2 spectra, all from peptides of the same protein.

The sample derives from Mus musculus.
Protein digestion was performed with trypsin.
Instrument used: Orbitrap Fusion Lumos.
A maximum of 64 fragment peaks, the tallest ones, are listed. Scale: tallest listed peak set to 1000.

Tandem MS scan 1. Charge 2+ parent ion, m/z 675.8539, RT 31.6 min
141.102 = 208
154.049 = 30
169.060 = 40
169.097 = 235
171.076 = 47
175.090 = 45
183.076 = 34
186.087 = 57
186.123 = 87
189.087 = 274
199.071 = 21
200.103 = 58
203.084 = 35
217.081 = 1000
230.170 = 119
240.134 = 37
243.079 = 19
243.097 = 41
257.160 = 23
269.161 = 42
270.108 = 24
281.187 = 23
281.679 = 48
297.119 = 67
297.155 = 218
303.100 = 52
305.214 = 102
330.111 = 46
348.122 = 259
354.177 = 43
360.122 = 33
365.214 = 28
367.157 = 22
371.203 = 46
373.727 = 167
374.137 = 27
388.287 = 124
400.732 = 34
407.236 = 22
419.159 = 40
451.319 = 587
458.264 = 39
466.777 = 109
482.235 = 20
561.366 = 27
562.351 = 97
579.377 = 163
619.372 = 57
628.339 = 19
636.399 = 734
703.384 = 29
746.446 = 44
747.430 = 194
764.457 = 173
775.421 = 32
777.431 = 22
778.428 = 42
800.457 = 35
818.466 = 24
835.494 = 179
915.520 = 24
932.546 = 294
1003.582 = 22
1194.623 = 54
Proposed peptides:
1) SEMAPAQGQK[+304.2071] (prob. 99%)
Peaks accounted for: 451.319 [y1]; 579.377 [y2]; 636.399 [y3]; 764.457 [y4]; 835.494 [y5]; 932.546 [y6]; 466.777 [y6²⁺]; 1003.582 [y7]; 217.081 [b2]; 348.122 [b3]; 419.159 [b4]; 561.366 [y2-H2O]; 562.351 [y2-NH3]; 619.372 [y3-NH3]; 746.446 [y4-H2O]; 747.430 [y4-NH3]; 818.466 [y5-NH3]; 915.520 [y6-NH3]; 458.264 [y6-NH3²⁺]; 199.071 [b2-H2O]; 330.111 [b3-H2O]; 189.087 [a2]; 141.102 [internal-AP-CO]; 169.097 [internal-AP]; 175.090 [internal-MA-CO]; 186.087 [internal-QG]; 200.103 [internal-AQ]; 203.084 [internal-MA]; 240.134 [internal-APA]; 297.155 [internal-PAQ]; 354.177 [internal-PAQG]; 482.235 [internal-PAQGQ]; 305.214 [whole tag]

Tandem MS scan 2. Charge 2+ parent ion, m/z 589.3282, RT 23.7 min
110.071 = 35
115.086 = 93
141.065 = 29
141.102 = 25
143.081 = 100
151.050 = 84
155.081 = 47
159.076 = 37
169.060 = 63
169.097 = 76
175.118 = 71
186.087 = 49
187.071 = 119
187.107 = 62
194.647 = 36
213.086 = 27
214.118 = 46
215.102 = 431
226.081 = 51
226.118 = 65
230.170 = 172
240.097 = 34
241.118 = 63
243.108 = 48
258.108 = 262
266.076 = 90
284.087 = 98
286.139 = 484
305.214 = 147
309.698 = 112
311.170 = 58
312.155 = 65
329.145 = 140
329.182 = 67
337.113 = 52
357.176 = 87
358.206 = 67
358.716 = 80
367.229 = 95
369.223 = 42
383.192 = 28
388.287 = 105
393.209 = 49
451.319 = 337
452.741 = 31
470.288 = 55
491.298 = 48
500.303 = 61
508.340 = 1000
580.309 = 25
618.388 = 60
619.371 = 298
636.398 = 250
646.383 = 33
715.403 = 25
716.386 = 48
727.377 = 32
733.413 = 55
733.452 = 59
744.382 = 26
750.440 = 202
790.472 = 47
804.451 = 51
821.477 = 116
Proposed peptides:
1) VDAAANQGK[+304.2071] (prob. 99%)
Peaks accounted for: 451.319 [y1]; 508.340 [y2]; 636.398 [y3]; 750.440 [y4]; 821.477 [y5]; 215.102 [b2]; 286.139 [b3]; 357.176 [b4]; 618.388 [y3-H2O]; 619.371 [y3-NH3]; 733.413 [y4-NH3]; 804.451 [y5-NH3]; 187.107 [a2]; 329.182 [a4]; 115.086 [internal-AA-CO]; 143.081 [internal-AA]; 159.076 [internal-DA-CO]; 186.087 [internal-AN]; 187.071 [internal-DA]; 214.118 [internal-AAA]; 243.108 [internal-NQ]; 258.108 [internal-DAA]; 329.145 [internal-DAAA]; 305.214 [whole tag]

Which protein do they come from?
Ribosome-binding protein 1 (Rrbp1, Q99PL5).